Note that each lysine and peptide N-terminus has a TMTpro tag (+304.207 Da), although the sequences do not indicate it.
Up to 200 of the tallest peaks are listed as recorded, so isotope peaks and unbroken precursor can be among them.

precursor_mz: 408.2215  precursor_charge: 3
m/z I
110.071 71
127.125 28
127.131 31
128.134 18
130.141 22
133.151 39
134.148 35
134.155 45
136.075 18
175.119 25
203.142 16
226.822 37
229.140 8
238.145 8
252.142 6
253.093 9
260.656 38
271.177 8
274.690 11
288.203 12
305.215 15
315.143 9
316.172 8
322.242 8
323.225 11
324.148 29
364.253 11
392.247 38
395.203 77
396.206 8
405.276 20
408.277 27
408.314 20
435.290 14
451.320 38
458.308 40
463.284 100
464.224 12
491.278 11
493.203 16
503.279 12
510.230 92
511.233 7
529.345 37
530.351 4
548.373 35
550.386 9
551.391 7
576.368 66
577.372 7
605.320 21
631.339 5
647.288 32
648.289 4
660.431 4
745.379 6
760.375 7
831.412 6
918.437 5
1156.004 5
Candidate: SALHN[Deamidated]GYR 99%
Calculated monoisotopic mass: 1221.6427 Da; Mass error: -0.0 ppm; Backbone bonds with an ion: 6 of 7; Neutral mass: 1221.643 Da
Fragment assignments: 110.071 immonium H, 127.125 reporter, 127.131 reporter, 128.134 reporter, 130.141 reporter, 133.151 reporter, 134.148 reporter, 134.155 reporter, 136.075 immonium Y, 175.119 y1, 253.093 internal HN[Deamidated], 305.215 whole tag, 324.148 y5 2+, 364.253 a1, 392.247 b1, 395.203 y3, 396.206 y3 M+1, 435.290 a2, 463.284 b2, 493.203 y4-NH3, 510.230 y4, 511.233 y4 M+1, 548.373 a3, 576.368 b3, 577.372 b3 M+1, 647.288 y5, 648.289 y5 M+1, 760.375 y6, 831.412 y7

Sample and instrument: The proteins underwent trypsin digestion. The mass spectrometer used for acquisition was Orbitrap Fusion Lumos.